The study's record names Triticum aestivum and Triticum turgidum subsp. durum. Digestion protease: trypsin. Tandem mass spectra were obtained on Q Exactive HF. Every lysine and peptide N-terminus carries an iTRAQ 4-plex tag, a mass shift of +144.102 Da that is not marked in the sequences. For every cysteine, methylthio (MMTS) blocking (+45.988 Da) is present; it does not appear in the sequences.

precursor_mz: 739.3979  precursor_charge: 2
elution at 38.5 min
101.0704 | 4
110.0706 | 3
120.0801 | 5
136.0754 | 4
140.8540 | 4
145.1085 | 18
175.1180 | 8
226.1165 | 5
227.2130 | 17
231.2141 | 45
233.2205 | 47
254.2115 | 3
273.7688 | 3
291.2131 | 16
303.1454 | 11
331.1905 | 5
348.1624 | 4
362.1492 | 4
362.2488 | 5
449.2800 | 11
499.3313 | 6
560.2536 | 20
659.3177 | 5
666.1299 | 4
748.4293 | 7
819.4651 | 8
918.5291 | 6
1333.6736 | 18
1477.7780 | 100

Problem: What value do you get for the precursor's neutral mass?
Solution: 1476.781 Da, the result of (m/z minus 1.00728) times 2.

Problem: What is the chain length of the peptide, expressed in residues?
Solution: The peptide is 11 residues long.

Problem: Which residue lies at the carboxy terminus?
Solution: K, that is, lysine.

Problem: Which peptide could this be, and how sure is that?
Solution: WNDVAGLESAK
Est. probability: 99%
Next best: -

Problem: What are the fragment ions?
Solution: [(145.1085, "whole tag"), (291.2131, "y1"), (331.1905, "b1"), (362.2488, "y2"), (449.2800, "y3"), (560.2536, "b3"), (659.3177, "b4"), (748.4293, "y6"), (819.4651, "y7"), (918.5291, "y8"), (1477.7780, "precursor")]

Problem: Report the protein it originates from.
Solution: Vesicle-fusing ATPase (TRITD_3Av1G014350, A0A9R0VH76, Triticum turgidum), residues 96 to 106; it is shared, with other genes numbering 4.

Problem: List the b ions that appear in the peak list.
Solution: b1, b3 and b4.

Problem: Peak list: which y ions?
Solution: y1, y2, y3, y6, y7 and y8.

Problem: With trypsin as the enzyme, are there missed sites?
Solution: No missed sites.